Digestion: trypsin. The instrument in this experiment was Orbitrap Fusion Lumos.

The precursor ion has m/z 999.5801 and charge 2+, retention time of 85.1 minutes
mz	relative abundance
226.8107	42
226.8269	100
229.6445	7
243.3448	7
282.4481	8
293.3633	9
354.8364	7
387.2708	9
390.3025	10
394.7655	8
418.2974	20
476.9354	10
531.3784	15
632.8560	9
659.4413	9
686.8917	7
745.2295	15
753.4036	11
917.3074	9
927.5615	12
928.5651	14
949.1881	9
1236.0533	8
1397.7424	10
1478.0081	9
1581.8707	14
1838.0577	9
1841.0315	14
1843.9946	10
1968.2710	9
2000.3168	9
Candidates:
1. [+304.2071]-LIAGPEADAQVIELVR	90%
Error: -1.3 ppm
Share of listed intensity explained: 20%
Cleavages seen: 5 of 15
Neutral mass: 1997.146 Da
Residues the ladder does not order: A3-G4, P5-D8, A9-E13, L14-R16
Labelled peaks:
y3: 387.2708
a1: 390.3025
b1: 418.2974
b2: 531.3784
b4: 659.4413
y8: 927.5615
y8 iso1: 928.5651